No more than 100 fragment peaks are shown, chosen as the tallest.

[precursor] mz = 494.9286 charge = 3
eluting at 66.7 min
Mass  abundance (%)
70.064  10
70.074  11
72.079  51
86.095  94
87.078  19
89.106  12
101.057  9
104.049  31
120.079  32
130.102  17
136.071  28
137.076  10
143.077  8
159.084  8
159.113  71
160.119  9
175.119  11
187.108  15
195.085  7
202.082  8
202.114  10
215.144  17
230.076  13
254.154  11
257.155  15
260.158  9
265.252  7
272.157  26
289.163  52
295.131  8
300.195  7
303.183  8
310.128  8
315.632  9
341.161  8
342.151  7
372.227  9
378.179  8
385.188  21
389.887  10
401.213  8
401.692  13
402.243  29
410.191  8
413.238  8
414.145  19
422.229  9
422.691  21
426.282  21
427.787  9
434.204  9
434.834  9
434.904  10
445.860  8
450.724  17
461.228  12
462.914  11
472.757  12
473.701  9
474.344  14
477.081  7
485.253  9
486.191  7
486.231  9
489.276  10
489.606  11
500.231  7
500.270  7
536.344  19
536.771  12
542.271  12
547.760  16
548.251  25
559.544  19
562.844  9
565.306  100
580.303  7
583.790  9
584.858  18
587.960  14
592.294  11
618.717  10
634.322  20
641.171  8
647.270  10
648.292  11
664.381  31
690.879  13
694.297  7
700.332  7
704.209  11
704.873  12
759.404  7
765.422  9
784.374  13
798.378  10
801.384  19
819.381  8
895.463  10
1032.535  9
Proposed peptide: SVLASMETVYLNR [near certain, 99%]
PTMs: none | Molecular formula: C64H107N17O21S | Monoisotopic mass: 1481.7548 Da | Precursor error: +6.2 ppm | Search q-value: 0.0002 | Precursor neutral mass: 1481.764 Da | Order not fixed by the main ion series: S1-V2, A4-E7
Fragment matches: 72.079 (immonium V), 86.095 (immonium L/I), 159.113 (a2), 175.119 (y1), 187.108 (b2), 289.163 (y2), 300.195 (b3), 402.243 (y3), 547.760 (y9-H2O++), 548.251 (y9-NH3++), 565.306 (y4), 583.790 (y10-NH3++), 592.294 (y10++), 664.381 (y5), 700.332 (b7-H2O), 765.422 (y6), 801.384 (b8-H2O), 819.381 (b8)

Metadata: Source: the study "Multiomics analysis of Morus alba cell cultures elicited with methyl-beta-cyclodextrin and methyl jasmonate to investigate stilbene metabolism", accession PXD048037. Species sampled: Morus alba. Sample conditions: material: suspension culture cells; extract: total protein, phenol extraction, tryptic digest; time: 24 h. Proteins were subjected to digestion with trypsin. Setup: 6550 iFunnel Q-TOF LC/MS, CID.